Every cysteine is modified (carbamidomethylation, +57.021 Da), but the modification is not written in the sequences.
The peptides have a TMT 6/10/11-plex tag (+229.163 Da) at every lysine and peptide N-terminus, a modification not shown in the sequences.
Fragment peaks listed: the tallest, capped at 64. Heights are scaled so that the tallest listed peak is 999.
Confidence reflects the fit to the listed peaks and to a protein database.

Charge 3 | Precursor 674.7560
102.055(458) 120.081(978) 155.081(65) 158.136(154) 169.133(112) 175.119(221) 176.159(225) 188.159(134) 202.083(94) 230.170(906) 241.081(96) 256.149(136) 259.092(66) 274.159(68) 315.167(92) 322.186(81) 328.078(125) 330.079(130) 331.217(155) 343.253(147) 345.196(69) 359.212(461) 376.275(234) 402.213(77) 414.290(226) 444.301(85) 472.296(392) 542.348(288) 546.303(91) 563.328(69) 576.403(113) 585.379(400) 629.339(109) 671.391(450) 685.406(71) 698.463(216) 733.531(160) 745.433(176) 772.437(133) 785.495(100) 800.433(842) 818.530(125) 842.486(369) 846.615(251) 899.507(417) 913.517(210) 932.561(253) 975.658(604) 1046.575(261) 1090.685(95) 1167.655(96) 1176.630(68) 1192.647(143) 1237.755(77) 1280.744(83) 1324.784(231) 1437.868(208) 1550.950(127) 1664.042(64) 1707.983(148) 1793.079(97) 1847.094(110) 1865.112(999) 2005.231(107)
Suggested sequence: ELILSFDEIKK
Conf.: 99%
Chemical formula: C86[13C]12H163N16[15N]3O25 | Bond coverage: 10 of 10 | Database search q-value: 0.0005 | Protein match: Ran GTPase-activating protein 1 (NEMVEDRAFT_v1g218953, A7SXB3) | Residues: 300-310 | Protein's organism: Nematostella vectensis | Neutral mass: 2021.246 Da | Residues the ladder does not order: none
Marked peaks:
- y1 +K, 376.275
- y2 +K, 733.531
- y3 +I, 846.615
- y4 +E, 975.658
- y5 +D, 1090.685
- y6 +F, 1237.755
- y7 +S, 1324.784
- y8 +L, 1437.868
- y9 +I, 1550.950
- y10 +L, 1664.042
- b1 +E, 359.212
- b2 +L, 472.296
- b3 +I, 585.379
- b4 +L, 698.463
- b5 +S, 785.495
- b6 +F, 932.561
- b8 +DE, 1176.630
- a1, 331.217
- a2, 444.301
- Imm-E, 102.055
- Imm-F, 120.081
- intact tag, 230.170

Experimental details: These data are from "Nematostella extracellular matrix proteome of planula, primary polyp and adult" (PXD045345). The sample is from Nematostella vectensis. The sample: material: decellularized mesoglea (extracellular matrix). Digest: trypsin. Source instrument: Q Exactive.